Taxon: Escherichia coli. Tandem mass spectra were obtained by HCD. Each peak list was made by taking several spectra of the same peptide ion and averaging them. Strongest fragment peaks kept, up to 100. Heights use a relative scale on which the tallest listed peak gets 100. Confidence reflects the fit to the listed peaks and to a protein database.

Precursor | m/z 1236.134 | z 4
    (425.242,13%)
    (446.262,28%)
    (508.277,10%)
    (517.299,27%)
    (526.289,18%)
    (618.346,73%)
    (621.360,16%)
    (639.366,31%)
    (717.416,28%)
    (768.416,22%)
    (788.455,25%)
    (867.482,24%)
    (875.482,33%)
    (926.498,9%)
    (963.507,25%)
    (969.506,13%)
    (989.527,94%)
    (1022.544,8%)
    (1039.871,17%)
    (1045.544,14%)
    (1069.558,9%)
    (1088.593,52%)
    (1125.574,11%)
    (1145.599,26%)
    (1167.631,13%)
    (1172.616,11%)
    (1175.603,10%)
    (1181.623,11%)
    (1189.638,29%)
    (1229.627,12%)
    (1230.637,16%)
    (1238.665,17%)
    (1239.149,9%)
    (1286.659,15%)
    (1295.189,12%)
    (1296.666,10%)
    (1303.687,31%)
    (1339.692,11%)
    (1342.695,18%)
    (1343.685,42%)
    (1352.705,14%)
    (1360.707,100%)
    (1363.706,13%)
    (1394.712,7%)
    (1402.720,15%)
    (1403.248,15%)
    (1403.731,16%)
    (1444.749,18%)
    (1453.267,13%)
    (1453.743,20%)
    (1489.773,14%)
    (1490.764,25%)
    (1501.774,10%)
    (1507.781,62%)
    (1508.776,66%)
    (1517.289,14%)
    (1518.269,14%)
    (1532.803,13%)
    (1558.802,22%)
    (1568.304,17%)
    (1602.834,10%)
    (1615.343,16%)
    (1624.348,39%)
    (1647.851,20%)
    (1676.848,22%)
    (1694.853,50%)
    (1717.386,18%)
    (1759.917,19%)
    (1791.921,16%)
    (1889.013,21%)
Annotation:
m/z 446.26: y4
m/z 517.30: y5 +A
m/z 618.35: y6 +T
m/z 717.42: y7 +V
m/z 788.46: y8 +A
m/z 875.48: y9 +S
m/z 989.53: y10 +N
m/z 1088.59: y11 +V
m/z 1189.64: y12 +T
m/z 1303.69: y13 +N
m/z 1360.71: y14 +G
m/z 1507.78: y15 +F
m/z 1175.60: y33 3+
m/z 425.24: b4
m/z 526.29: b5 +T
m/z 639.37: b6 +L
m/z 768.42: b7 +E
m/z 867.48: b8 +V
m/z 1167.63: b11 +TQA
m/z 1532.80: b14 +IHN(deam)
m/z 1647.85: b15 +D
m/z 1889.01: b17 +LK
m/z 1181.62: b22 2+
m/z 1295.19: b24 2+ +IN
m/z 1352.71: b25 2+ +N(deam)
m/z 1403.25: b26 2+ +T
m/z 1453.74: b27 2+ +T
m/z 969.51: b27 3+
m/z 1568.30: b29 2+ +QT
m/z 1145.60: b31 3+ +LW
m/z 1172.62: y12-NH3
m/z 1286.66: y13-NH3
m/z 1342.70: y14-H2O
m/z 1343.69: y14-NH3
m/z 1489.77: y15-H2O
m/z 1490.76: y15-NH3
m/z 1676.85: y16-NH3
m/z 1518.27: y29-H2O 2+
m/z 508.28: b5-H2O
m/z 621.36: b6-H2O
m/z 1394.71: b26-NH3 2+
m/z 1444.75: b27-H2O 2+
m/z 1508.78: b28-H2O 2+
m/z 1403.73: b26 2+ M+1
Hits:
#1 LDPVTLEVTQAIHN(deam)DLKPFGATINN(deam)TTQTLWFGNTVNSAVTAIDAK | 0.65
#2 LDPVTLEVTQAIHN(deam)DLKPFGATIN(deam)NTTQTLWFGNTVNSAVTAIDAK | 0.20
The fragments leave the site open.
Source protein: Uncharacterized protein YncE (yncE, P76116)
Residues: 74-119